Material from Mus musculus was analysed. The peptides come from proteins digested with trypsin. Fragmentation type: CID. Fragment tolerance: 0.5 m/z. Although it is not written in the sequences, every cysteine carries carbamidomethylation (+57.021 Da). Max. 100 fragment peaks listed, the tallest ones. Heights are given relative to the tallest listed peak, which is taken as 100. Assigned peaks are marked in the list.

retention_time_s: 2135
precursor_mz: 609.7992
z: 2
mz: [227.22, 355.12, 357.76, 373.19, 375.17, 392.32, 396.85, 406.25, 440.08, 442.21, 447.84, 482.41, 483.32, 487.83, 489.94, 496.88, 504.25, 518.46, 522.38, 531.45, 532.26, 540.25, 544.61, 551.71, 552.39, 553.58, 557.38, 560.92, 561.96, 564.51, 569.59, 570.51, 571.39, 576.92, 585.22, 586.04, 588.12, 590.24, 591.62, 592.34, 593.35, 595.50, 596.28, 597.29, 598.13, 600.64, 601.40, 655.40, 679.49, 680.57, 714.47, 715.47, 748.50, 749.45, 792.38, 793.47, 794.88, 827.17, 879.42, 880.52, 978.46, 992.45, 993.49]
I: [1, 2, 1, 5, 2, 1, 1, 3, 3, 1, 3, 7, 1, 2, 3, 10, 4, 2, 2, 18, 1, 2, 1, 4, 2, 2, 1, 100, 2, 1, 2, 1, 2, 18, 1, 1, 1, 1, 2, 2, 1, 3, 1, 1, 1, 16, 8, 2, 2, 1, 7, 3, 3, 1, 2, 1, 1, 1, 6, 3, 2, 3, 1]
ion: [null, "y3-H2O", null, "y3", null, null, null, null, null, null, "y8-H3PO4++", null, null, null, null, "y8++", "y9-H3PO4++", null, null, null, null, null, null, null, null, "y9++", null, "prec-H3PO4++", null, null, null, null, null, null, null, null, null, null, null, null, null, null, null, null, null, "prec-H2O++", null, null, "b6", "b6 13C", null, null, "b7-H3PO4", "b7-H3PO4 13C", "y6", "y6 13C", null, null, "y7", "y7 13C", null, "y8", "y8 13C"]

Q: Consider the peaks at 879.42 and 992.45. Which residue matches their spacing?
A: Gap 113.03: leucine or isoleucine (L/I), residue mass 113.08.

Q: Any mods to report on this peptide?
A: Yes, it has phosphorylation on S7.

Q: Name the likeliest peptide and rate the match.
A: ILLSHDS(+79.97)PTR
Estimated confidence: very high, 98%

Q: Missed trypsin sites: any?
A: No missed sites.

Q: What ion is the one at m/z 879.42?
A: m/z 879.42 is labelled y7, which refers to the last 7 residues (SHDSPTR), charge 1+.

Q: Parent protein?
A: Actin-binding Rho-activating protein (Abra, Q8BUZ1), residues 144 to 153.

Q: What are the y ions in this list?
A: y3, y6, y7, y8 and y9.